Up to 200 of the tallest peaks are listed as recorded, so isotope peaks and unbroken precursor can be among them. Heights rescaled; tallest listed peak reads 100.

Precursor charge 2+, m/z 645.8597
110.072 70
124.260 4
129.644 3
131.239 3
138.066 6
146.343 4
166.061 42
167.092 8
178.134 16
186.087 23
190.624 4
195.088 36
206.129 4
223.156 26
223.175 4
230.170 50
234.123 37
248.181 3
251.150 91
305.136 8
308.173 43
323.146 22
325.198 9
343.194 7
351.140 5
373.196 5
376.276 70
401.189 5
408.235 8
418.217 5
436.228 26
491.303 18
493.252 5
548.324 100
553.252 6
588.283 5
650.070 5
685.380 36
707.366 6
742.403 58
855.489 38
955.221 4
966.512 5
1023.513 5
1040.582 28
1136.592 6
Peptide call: LHGQLGHGDK[TMT6plex] 99%
Calculated mass: 1289.7043 Da
Intensity explained: 76%
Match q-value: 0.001
Protein match: Serine/threonine-protein kinase Nek9 (NEK9, Q8TD19)
Location: 402-411
Observed mass: 1289.705 Da
Fragment assignments: [(548.324, "y3"), (251.150, "b2"), (376.276, "y1"), (110.072, "immonium H"), (742.403, "y5"), (230.170, "tag ion"), (308.173, "b3"), (855.489, "y6"), (685.380, "y4"), (195.088, "int. HG"), (223.156, "a2"), (436.228, "b4"), (186.087, "int. GQ"), (323.146, "int. HGQ"), (491.303, "y2"), (408.235, "a4"), (167.092, "int. HG-28"), (966.512, "y7-17"), (418.217, "b4-18")]

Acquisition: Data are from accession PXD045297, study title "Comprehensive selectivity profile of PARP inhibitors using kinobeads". Taxonomy: Homo sapiens. Recorded for this sample: material: lysate mix of HEK293, K-562, HepG2 cells and placenta; method: kinobeads pull-down, TMT labelled. enzyme=trypsin.